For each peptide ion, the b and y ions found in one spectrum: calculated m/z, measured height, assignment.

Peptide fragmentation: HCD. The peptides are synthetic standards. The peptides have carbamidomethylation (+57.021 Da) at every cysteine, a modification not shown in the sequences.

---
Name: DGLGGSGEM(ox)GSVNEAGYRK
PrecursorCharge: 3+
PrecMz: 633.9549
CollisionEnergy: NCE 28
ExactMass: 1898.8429
ions:
  - {MZ: 173.056, int: 3, assignment: "b2"}
  - {MZ: 286.140, int: 7, assignment: "b3"}
  - {MZ: 343.161, int: 3, assignment: "b4"}
  - {MZ: 523.299, int: 3, assignment: "y4"}
  - {MZ: 540.775, int: 2, assignment: "y10^2"}
  - {MZ: 594.336, int: 4, assignment: "y5"}
  - {MZ: 614.293, int: 5, assignment: "y11^2"}
  - {MZ: 678.814, int: 2, assignment: "y12^2"}
  - {MZ: 707.325, int: 12, assignment: "y13^2"}
  - {MZ: 723.378, int: 2, assignment: "y6"}
  - {MZ: 750.841, int: 12, assignment: "y14^2"}
  - {MZ: 779.352, int: 24, assignment: "y15^2"}
  - {MZ: 807.862, int: 100, assignment: "y16^2"}
  - {MZ: 837.421, int: 5, assignment: "y7"}
  - {MZ: 864.404, int: 3, assignment: "y17^2"}
  - {MZ: 936.490, int: 2, assignment: "y8"}
  - {MZ: 1080.543, int: 3, assignment: "y10"}
  - {MZ: 1227.579, int: 1, assignment: "y11"}

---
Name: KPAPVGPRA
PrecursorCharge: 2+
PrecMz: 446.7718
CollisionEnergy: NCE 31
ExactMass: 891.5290
ions:
  - {MZ: 226.155, int: 9, assignment: "b2"}
  - {MZ: 297.192, int: 7, assignment: "b3"}
  - {MZ: 298.679, int: 35, assignment: "y6^2"}
  - {MZ: 334.198, int: 2, assignment: "y7^2"}
  - {MZ: 382.724, int: 9, assignment: "y8^2"}
  - {MZ: 400.230, int: 9, assignment: "y4"}
  - {MZ: 499.299, int: 7, assignment: "y5"}
  - {MZ: 596.352, int: 70, assignment: "y6"}
  - {MZ: 667.389, int: 42, assignment: "y7"}
  - {MZ: 764.441, int: 100, assignment: "y8"}

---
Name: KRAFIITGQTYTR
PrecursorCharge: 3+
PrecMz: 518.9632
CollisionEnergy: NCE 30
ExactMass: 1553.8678
ions:
  - {MZ: 175.119, int: 13, assignment: "y1"}
  - {MZ: 220.119, int: 2, assignment: "y3^2"}
  - {MZ: 270.642, int: 4, assignment: "y4^2"}
  - {MZ: 276.167, int: 9, assignment: "y2"}
  - {MZ: 308.700, int: 20, assignment: "b5^2"}
  - {MZ: 334.672, int: 4, assignment: "y5^2"}
  - {MZ: 356.240, int: 2, assignment: "b3"}
  - {MZ: 365.242, int: 22, assignment: "b6^2"}
  - {MZ: 413.706, int: 10, assignment: "y7^2"}
  - {MZ: 415.766, int: 9, assignment: "b7^2"}
  - {MZ: 439.230, int: 24, assignment: "y3"}
  - {MZ: 444.277, int: 10, assignment: "b8^2"}
  - {MZ: 470.248, int: 2, assignment: "y8^2"}
  - {MZ: 503.309, int: 11, assignment: "b4"}
  - {MZ: 508.306, int: 7, assignment: "b9^2"}
  - {MZ: 540.278, int: 61, assignment: "y4"}
  - {MZ: 616.393, int: 75, assignment: "b5"}
  - {MZ: 668.336, int: 25, assignment: "y5"}
  - {MZ: 713.894, int: 6, assignment: "y12^2"}
  - {MZ: 725.358, int: 82, assignment: "y6"}
  - {MZ: 729.477, int: 33, assignment: "b6"}
  - {MZ: 826.405, int: 100, assignment: "y7"}
  - {MZ: 830.525, int: 6, assignment: "b7"}
  - {MZ: 887.546, int: 7, assignment: "b8"}
  - {MZ: 939.489, int: 9, assignment: "y8"}
  - {MZ: 1015.605, int: 3, assignment: "b9"}

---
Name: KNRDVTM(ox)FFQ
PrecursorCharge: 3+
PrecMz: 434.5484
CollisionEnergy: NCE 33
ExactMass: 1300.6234
ions:
  - {MZ: 147.076, int: 100, assignment: "y1"}
  - {MZ: 257.640, int: 2, assignment: "b4^2"}
  - {MZ: 294.145, int: 4, assignment: "y2"}
  - {MZ: 357.698, int: 20, assignment: "b6^2"}
  - {MZ: 431.216, int: 74, assignment: "b7^2"}
  - {MZ: 504.750, int: 63, assignment: "b8^2"}
  - {MZ: 514.273, int: 4, assignment: "b4"}
  - {MZ: 578.284, int: 8, assignment: "b9^2"}
  - {MZ: 613.342, int: 4, assignment: "b5"}
  - {MZ: 714.389, int: 3, assignment: "b6"}
  - {MZ: 861.425, int: 8, assignment: "b7"}
  - {MZ: 1008.493, int: 5, assignment: "b8"}

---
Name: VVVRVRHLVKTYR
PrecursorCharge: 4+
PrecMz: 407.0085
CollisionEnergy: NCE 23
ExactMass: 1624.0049
ions:
  - {MZ: 175.119, int: 15, assignment: "y1"}
  - {MZ: 199.144, int: 4, assignment: "b2"}
  - {MZ: 220.119, int: 19, assignment: "y3^2"}
  - {MZ: 284.166, int: 19, assignment: "y4^2"}
  - {MZ: 320.547, int: 2, assignment: "b8^3"}
  - {MZ: 333.700, int: 4, assignment: "y5^2"}
  - {MZ: 338.182, int: 28, assignment: "y2"}
  - {MZ: 353.570, int: 6, assignment: "b9^3"}
  - {MZ: 355.245, int: 2, assignment: "b6^2"}
  - {MZ: 390.242, int: 2, assignment: "y6^2"}
  - {MZ: 396.268, int: 24, assignment: "b10^3"}
  - {MZ: 423.775, int: 26, assignment: "b7^2"}
  - {MZ: 429.951, int: 13, assignment: "b11^3"}
  - {MZ: 439.230, int: 72, assignment: "y3"}
  - {MZ: 458.772, int: 2, assignment: "y7^2"}
  - {MZ: 476.297, int: 41, assignment: "y11^3"}
  - {MZ: 480.317, int: 67, assignment: "b8^2"}
  - {MZ: 509.319, int: 63, assignment: "y12^3"}
  - {MZ: 529.851, int: 100, assignment: "b9^2"}
  - {MZ: 567.325, int: 43, assignment: "y4"}
  - {MZ: 593.898, int: 52, assignment: "b10^2"}

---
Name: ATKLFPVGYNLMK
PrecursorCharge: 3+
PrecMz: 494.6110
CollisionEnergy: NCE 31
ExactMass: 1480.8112
ions:
  - {MZ: 147.113, int: 8, assignment: "y1"}
  - {MZ: 173.092, int: 3, assignment: "b2"}
  - {MZ: 278.153, int: 11, assignment: "y2"}
  - {MZ: 281.173, int: 2, assignment: "b5^2"}
  - {MZ: 301.187, int: 3, assignment: "b3"}
  - {MZ: 329.700, int: 25, assignment: "b6^2"}
  - {MZ: 391.237, int: 7, assignment: "y3"}
  - {MZ: 414.271, int: 7, assignment: "b4"}
  - {MZ: 461.247, int: 9, assignment: "y8^2"}
  - {MZ: 505.280, int: 14, assignment: "y4"}
  - {MZ: 561.340, int: 68, assignment: "b5"}
  - {MZ: 655.370, int: 1, assignment: "y11^2"}
  - {MZ: 658.392, int: 9, assignment: "b6"}
  - {MZ: 668.344, int: 8, assignment: "y5"}
  - {MZ: 725.365, int: 100, assignment: "y6"}
  - {MZ: 814.482, int: 1, assignment: "b8"}
  - {MZ: 824.433, int: 16, assignment: "y7"}
  - {MZ: 921.486, int: 7, assignment: "y8"}
  - {MZ: 1068.555, int: 2, assignment: "y9"}

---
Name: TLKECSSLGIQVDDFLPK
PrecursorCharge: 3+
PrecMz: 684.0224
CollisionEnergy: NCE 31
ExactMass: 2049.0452
ions:
  - {MZ: 147.113, int: 13, assignment: "y1"}
  - {MZ: 215.139, int: 19, assignment: "b2"}
  - {MZ: 244.166, int: 100, assignment: "y2"}
  - {MZ: 357.250, int: 13, assignment: "y3"}
  - {MZ: 403.689, int: 2, assignment: "b7^2"}
  - {MZ: 481.253, int: 6, assignment: "y8^2"}
  - {MZ: 488.742, int: 9, assignment: "b9^2"}
  - {MZ: 504.318, int: 17, assignment: "y4"}
  - {MZ: 619.345, int: 14, assignment: "y5"}
  - {MZ: 632.307, int: 8, assignment: "b5"}
  - {MZ: 719.339, int: 10, assignment: "b6"}
  - {MZ: 734.372, int: 49, assignment: "y6"}
  - {MZ: 806.371, int: 15, assignment: "b7"}
  - {MZ: 833.440, int: 61, assignment: "y7"}
  - {MZ: 919.455, int: 12, assignment: "b8"}
  - {MZ: 961.499, int: 54, assignment: "y8"}
  - {MZ: 976.477, int: 55, assignment: "b9"}
  - {MZ: 1074.583, int: 7, assignment: "y9"}
  - {MZ: 1089.561, int: 10, assignment: "b10"}
  - {MZ: 1131.604, int: 14, assignment: "y10"}
  - {MZ: 1217.620, int: 4, assignment: "b11"}

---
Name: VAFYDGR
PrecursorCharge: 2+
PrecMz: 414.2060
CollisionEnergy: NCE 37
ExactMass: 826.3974
ions:
  - {MZ: 171.113, int: 16, assignment: "b2"}
  - {MZ: 175.119, int: 11, assignment: "y1"}
  - {MZ: 232.140, int: 100, assignment: "y2"}
  - {MZ: 347.167, int: 19, assignment: "y3"}
  - {MZ: 510.231, int: 26, assignment: "y4"}
  - {MZ: 657.299, int: 32, assignment: "y5"}
  - {MZ: 728.336, int: 22, assignment: "y6"}

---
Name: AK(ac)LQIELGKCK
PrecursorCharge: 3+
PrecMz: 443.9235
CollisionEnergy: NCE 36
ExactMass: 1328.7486
ions:
  - {MZ: 147.113, int: 5, assignment: "y1"}
  - {MZ: 242.150, int: 100, assignment: "b2"}
  - {MZ: 246.634, int: 2, assignment: "y4^2"}
  - {MZ: 303.176, int: 5, assignment: "y5^2"}
  - {MZ: 307.143, int: 47, assignment: "y2"}
  - {MZ: 355.234, int: 27, assignment: "b3"}
  - {MZ: 424.239, int: 2, assignment: "y7^2"}
  - {MZ: 435.238, int: 10, assignment: "y3"}
  - {MZ: 483.293, int: 12, assignment: "b4"}
  - {MZ: 492.260, int: 41, assignment: "y4"}
  - {MZ: 596.377, int: 4, assignment: "b5"}
  - {MZ: 605.344, int: 34, assignment: "y5"}
  - {MZ: 734.387, int: 22, assignment: "y6"}
  - {MZ: 847.471, int: 22, assignment: "y7"}
  - {MZ: 975.529, int: 2, assignment: "y8"}

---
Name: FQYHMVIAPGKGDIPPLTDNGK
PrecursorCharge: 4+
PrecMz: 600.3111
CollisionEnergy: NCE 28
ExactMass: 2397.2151
ions:
  - {MZ: 147.113, int: 16, assignment: "y1"}
  - {MZ: 204.134, int: 4, assignment: "y2"}
  - {MZ: 276.134, int: 10, assignment: "b2"}
  - {MZ: 318.177, int: 11, assignment: "y3"}
  - {MZ: 354.152, int: 4, assignment: "b5^2"}
  - {MZ: 372.698, int: 8, assignment: "y7^2"}
  - {MZ: 403.686, int: 9, assignment: "b6^2"}
  - {MZ: 421.224, int: 65, assignment: "y8^2"}
  - {MZ: 433.204, int: 8, assignment: "y4"}
  - {MZ: 460.228, int: 4, assignment: "b7^2"}
  - {MZ: 470.253, int: 5, assignment: "y14^3"}
  - {MZ: 482.240, int: 8, assignment: "b13^3"}
  - {MZ: 495.747, int: 8, assignment: "b8^2"}
  - {MZ: 519.934, int: 5, assignment: "b14^3"}
  - {MZ: 534.252, int: 53, assignment: "y5"}
  - {MZ: 552.285, int: 13, assignment: "b15^3"}
  - {MZ: 622.331, int: 4, assignment: "b17^3"}
  - {MZ: 647.336, int: 32, assignment: "y6"}
  - {MZ: 656.349, int: 3, assignment: "y13^2"}
  - {MZ: 665.342, int: 11, assignment: "b12^2"}
  - {MZ: 704.875, int: 37, assignment: "y14^2"}
  - {MZ: 707.297, int: 11, assignment: "b5"}
  - {MZ: 708.370, int: 17, assignment: "y20^3"}
  - {MZ: 722.856, int: 40, assignment: "b13^2"}
  - {MZ: 740.394, int: 16, assignment: "y15^2"}
  - {MZ: 744.389, int: 100, assignment: "y7"}
  - {MZ: 779.398, int: 49, assignment: "b14^2"}
  - {MZ: 796.936, int: 5, assignment: "y16^2"}
  - {MZ: 806.365, int: 30, assignment: "b6"}
  - {MZ: 827.924, int: 4, assignment: "b15^2"}
  - {MZ: 841.441, int: 31, assignment: "y8"}
  - {MZ: 919.449, int: 23, assignment: "b7"}
  - {MZ: 954.525, int: 4, assignment: "y9"}
  - {MZ: 990.487, int: 35, assignment: "b8"}
  - {MZ: 1069.552, int: 4, assignment: "y10"}